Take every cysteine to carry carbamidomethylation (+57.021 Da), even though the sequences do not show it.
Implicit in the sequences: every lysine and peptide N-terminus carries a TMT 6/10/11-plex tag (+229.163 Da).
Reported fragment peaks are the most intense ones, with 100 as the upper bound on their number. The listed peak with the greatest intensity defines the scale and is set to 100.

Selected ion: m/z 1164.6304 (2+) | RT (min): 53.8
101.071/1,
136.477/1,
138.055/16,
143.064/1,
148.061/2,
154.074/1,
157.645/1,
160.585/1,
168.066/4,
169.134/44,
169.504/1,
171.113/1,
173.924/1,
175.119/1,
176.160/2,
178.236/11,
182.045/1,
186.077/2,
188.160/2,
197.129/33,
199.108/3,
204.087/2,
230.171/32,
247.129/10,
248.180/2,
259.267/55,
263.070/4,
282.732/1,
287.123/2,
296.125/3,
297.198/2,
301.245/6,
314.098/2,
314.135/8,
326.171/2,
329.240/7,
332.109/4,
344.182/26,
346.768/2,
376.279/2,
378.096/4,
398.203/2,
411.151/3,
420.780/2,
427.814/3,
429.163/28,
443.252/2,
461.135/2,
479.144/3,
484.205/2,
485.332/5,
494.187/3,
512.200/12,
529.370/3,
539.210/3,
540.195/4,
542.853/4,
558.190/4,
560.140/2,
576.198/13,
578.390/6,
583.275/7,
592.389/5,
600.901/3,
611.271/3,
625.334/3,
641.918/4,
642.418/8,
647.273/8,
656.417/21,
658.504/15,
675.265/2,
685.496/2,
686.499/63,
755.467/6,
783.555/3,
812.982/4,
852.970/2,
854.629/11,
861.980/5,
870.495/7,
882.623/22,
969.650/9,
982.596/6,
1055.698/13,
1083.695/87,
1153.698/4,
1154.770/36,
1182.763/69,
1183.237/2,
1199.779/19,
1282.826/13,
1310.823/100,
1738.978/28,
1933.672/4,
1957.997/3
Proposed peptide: VKPVSNVQPTDDM[Oxidation]VPVE
Match confidence: very high, 99%
Lower-ranked matches: none
Mods: oxidation on M13
Molecular formula: C96[13C]8H172N22[15N]2O33S
Theoretical neutral mass: 2327.2448 Da
Mass error: +0.6 ppm
Explained intensity: 71%
Bond coverage: 13 of 16
Protein match: DNA-directed RNA polymerase subunit beta' (rpoC, P37871)
Observed mass: 2327.246 Da
Matched peaks: 101.071 [immonium Q], 148.061 [y1], 169.134 [internal-PV-CO], 171.113 [internal-PT-CO], 197.129 [internal-PV], 199.108 [internal-PT], 230.171 [whole tag], 247.129 [y2], 263.070 [internal-DM[Oxidation]], 296.125 [internal-PTD-H2O], 301.245 [a1], 314.098 [internal-TDD-H2O], 314.135 [internal-PTD], 326.171 [y3-H2O], 329.240 [b1], 332.109 [internal-TDD], 344.182 [y3], 378.096 [internal-DDM[Oxidation]], 398.203 [internal-PVSN], 429.163 [internal-PTDD], 443.252 [y4], 479.144 [internal-TDDM[Oxidation]], 576.198 [internal-PTDDM[Oxidation]], 625.334 [internal-PVSNVQ], 658.504 [a2], 675.265 [internal-PTDDM[Oxidation]V], 686.499 [b2], 783.555 [b3], 854.629 [a4], 882.623 [b4], 969.650 [b5], 1055.698 [a6], 1083.695 [b6], 1154.770 [a7], 1182.763 [b7], 1282.826 [a8], 1310.823 [b8], 1738.978 [b12]

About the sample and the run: Source species: Bacillus subtilis PY79. Conditions of this sample: strain: PY79; material: mature spores; extract: high pH reversed-phase peptide fraction; fraction: 3. Enzyme used for proteolysis: trypsin. Instrument of acquisition: Orbitrap Fusion.